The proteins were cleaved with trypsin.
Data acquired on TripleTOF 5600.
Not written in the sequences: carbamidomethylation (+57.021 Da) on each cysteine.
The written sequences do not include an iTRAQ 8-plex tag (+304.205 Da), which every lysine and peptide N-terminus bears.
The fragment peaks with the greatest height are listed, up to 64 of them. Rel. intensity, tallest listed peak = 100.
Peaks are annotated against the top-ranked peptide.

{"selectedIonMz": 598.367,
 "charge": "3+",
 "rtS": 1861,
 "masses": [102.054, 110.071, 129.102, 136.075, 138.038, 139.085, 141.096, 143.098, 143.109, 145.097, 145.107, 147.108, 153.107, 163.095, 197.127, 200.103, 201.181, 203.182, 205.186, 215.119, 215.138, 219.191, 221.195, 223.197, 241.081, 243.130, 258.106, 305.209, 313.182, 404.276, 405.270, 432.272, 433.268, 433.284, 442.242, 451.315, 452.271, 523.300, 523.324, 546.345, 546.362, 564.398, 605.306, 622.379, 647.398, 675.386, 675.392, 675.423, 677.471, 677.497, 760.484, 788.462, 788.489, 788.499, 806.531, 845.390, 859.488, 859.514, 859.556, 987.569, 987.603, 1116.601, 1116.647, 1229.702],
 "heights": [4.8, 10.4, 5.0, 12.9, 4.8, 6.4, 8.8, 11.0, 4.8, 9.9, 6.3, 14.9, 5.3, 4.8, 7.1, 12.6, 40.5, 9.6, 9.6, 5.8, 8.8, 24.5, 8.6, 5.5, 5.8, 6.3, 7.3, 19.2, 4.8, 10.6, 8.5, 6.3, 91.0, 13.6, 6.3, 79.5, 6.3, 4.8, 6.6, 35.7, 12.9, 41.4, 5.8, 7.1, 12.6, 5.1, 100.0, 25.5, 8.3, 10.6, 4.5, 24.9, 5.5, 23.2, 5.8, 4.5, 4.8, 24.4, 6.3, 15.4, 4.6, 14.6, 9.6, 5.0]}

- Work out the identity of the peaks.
  y1+ (451.315), y2+ (564.398), y3+ (677.471), y4+ (806.531), b1+ (433.268), b2+ (546.362), b3+ (675.392), b4+ (788.489), b5+ (859.514), b6+ (987.569), b7+ (1116.601), b8+ (1229.702), y4-H2O+ (788.499), y6-H2O+ (987.603), a1+ (405.270), a3+ (647.398), a4+ (760.484), internal-AQ (200.103), internal-IE-CO (215.138), internal-IE (243.130), internal-QE (258.106), imm E (102.054), cleaved tag (305.209)

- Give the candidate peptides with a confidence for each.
  * QIEIAQELIK, confident, 99%

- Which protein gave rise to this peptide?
  K Homology domain-containing protein (Ahy_A05g024797, A0A445D6N7), residues 356 to 365 (shared; other genes: 1).

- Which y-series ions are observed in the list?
  y1, y2, y3 and y4.

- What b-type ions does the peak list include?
  b1, b2, b3, b4, b5, b6, b7 and b8.